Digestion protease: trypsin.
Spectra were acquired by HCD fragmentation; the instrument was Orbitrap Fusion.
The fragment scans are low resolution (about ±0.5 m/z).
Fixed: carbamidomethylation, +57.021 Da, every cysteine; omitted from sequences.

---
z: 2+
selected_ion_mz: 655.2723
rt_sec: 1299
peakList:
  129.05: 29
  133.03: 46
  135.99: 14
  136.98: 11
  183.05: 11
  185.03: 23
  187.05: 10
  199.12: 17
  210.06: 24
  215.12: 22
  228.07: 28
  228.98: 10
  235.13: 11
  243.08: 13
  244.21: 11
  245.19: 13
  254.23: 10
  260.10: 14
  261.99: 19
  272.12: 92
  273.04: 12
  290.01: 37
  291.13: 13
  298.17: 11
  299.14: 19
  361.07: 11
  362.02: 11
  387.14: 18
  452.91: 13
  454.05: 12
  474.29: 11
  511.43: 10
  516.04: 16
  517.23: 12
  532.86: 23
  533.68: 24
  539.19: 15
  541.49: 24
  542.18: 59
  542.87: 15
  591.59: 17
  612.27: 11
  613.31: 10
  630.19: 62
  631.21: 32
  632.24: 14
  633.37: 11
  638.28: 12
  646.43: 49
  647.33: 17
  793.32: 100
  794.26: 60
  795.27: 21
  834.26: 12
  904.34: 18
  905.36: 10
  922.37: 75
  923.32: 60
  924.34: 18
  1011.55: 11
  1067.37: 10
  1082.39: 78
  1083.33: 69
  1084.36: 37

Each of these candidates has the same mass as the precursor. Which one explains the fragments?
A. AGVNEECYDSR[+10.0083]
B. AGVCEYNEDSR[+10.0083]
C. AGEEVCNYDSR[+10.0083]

B; AGVCEYNEDSR[+10.0083].

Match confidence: 99%
Labelled peaks: 129.05 b2, 135.99 immonium Y, 185.03 y1, 210.06 b3-H2O, 228.07 b3, 272.12 y2, 387.14 y3, 542.18 y8^2, 612.27 y5-H2O, 630.19 y5, 631.21 y5+i, 646.43 prec-H2O^2, 793.32 y6, 904.34 y7-H2O, 922.37 y7, 1082.39 y8